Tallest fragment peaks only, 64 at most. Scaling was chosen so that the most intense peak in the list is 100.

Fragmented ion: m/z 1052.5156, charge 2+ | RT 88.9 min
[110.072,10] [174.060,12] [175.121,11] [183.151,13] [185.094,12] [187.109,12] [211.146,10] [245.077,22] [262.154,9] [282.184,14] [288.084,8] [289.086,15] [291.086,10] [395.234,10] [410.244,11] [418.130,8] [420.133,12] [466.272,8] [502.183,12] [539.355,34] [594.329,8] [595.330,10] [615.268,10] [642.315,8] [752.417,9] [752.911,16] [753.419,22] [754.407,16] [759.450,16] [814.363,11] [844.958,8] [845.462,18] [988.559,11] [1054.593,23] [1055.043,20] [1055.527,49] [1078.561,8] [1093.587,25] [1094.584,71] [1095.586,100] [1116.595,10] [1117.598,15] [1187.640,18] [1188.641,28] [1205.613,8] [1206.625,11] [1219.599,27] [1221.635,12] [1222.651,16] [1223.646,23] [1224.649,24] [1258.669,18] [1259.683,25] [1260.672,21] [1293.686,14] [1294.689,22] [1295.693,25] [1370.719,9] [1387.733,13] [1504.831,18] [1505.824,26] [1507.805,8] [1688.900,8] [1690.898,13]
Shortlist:
1. [Acetyl]-MDEPSPLAQPLELNQHSR (90%)
Molecular formula: C89H142N26O31S | Monoisotopic mass: 2103.0055 Da | Precursor mass error: +5.3 ppm | Intensity explained: 12% | Source protein: Acetyl-CoA carboxylase 1 (ACACA, Q13085) | Protein positions: 1-18 | Observed mass: 2103.017 Da | Residues whose order the peaks leave open: P4-A8, P10-E12, L13-H16
Fragment matches: {"1093.587": "y9", "754.407": "y6", "289.086": "b2", "1387.733": "y12-18", "174.060": "b1", "1221.635": "y10", "175.121": "y1", "110.072": "Imm-H", "262.154": "y2", "418.130": "b3"}

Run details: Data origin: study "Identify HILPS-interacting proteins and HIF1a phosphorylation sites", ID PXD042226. Sample source (organism): Homo sapiens. Recorded for this sample: material: RNA pull-down eluate; treatment: bait: biotinylated sense HILPS RNA. The peptides result from digestion with trypsin. Mass spectrometer Q Exactive, fragmentation HCD.